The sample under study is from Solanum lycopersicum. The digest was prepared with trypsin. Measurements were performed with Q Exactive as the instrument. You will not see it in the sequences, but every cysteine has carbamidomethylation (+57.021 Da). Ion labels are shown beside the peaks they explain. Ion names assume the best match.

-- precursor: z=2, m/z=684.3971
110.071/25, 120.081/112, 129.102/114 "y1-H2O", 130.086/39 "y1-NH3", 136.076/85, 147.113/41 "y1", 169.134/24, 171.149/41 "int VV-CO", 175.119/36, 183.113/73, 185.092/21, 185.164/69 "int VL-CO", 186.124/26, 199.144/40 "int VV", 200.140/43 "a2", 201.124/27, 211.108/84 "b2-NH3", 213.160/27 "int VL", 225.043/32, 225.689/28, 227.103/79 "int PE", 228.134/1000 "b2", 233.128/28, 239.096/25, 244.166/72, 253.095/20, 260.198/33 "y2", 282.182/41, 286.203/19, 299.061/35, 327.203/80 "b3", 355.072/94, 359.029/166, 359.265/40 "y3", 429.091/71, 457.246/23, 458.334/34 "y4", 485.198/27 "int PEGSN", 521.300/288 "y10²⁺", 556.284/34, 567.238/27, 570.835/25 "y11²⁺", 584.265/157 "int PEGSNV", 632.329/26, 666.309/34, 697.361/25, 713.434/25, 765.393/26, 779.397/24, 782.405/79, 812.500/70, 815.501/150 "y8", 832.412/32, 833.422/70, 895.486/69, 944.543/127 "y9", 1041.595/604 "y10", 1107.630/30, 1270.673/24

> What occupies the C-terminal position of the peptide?
It is lysine (K).

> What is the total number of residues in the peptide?
Number of residues: 13.

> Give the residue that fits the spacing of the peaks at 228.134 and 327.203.
Gap: 99.069 | Match: valine (V) | Residue mass: 99.068

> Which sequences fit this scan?
LNVPEGSNVVVLK (prob. 99%)

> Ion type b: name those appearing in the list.
b2 and b3.

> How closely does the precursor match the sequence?
The calculated value is m/z 684.3983, and the resulting error is -1.7 ppm.